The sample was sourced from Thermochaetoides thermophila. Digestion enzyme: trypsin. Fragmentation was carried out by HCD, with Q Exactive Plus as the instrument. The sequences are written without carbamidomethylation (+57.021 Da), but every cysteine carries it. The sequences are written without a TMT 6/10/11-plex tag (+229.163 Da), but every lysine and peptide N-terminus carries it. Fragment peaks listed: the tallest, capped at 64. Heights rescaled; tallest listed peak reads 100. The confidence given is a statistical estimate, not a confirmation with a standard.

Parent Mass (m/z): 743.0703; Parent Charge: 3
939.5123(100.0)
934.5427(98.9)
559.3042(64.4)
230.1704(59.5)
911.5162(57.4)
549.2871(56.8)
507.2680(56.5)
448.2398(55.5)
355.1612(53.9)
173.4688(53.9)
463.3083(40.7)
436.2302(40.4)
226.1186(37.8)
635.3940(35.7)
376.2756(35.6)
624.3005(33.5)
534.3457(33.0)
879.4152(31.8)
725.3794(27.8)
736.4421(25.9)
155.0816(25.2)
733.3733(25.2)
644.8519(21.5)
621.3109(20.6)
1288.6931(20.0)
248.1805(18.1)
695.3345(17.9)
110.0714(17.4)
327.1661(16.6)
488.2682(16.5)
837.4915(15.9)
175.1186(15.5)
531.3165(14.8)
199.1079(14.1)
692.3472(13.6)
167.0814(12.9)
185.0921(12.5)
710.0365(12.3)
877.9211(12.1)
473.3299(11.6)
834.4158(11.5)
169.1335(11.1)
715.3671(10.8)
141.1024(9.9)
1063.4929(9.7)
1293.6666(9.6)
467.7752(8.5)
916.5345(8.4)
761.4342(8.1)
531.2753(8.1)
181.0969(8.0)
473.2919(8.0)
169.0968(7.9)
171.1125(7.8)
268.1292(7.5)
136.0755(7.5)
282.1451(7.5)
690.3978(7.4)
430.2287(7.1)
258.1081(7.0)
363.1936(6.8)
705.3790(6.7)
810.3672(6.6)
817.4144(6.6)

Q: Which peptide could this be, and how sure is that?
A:
#1 GSNAPSPVPGAEPTTTASK, firm, 99%

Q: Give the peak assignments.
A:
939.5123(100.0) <b_8>
934.5427(98.9) <y_7>
559.3042(64.4) <b_4>
230.1704(59.5) <cleaved tag>
911.5162(57.4) <a_8>
549.2871(56.8) <none>
507.2680(56.5) <none>
448.2398(55.5) <none>
355.1612(53.9) <internal PGAE>
173.4688(53.9) <none>
463.3083(40.7) <y_2>
436.2302(40.4) <none>
226.1186(37.8) <internal PGA>
635.3940(35.7) <y_4>
376.2756(35.6) <y_1>
624.3005(33.5) <none>
534.3457(33.0) <y_3>
879.4152(31.8) <none>
725.3794(27.8) <b_6-H2O>
736.4421(25.9) <y_5>
155.0816(25.2) <none>
733.3733(25.2) <none>
644.8519(21.5) <y_11(2+)>
621.3109(20.6) <none>
1288.6931(20.0) <y_11>
248.1805(18.1) <none>
695.3345(17.9) <none>
110.0714(17.4) <none>
327.1661(16.6) <none>
488.2682(16.5) <b_3>
837.4915(15.9) <y_6>
175.1186(15.5) <none>
531.3165(14.8) <none>
199.1079(14.1) <none>
692.3472(13.6) <none>
167.0814(12.9) <none>
185.0921(12.5) <none>
710.0365(12.3) <none>
877.9211(12.1) <none>
473.3299(11.6) <none>
834.4158(11.5) <none>
169.1335(11.1) <none>
715.3671(10.8) <none>
141.1024(9.9) <none>
1063.4929(9.7) <none>
1293.6666(9.6) <b_12>
467.7752(8.5) <y_7(2+)>
916.5345(8.4) <y_7-H2O>
761.4342(8.1) <none>
531.2753(8.1) <none>
181.0969(8.0) <none>
473.2919(8.0) <none>
169.0968(7.9) <none>
171.1125(7.8) <none>
268.1292(7.5) <none>
136.0755(7.5) <none>
282.1451(7.5) <internal PSP>
690.3978(7.4) <none>
430.2287(7.1) <none>
258.1081(7.0) <internal GAE>
363.1936(6.8) <none>
705.3790(6.7) <none>
810.3672(6.6) <none>
817.4144(6.6) <none>

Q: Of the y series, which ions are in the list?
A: y1, y2, y3, y4, y5, y6, y7 and y11.

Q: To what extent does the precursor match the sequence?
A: Theory gives m/z 743.0705; the error is then -0.3 ppm.

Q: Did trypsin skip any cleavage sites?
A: There are none.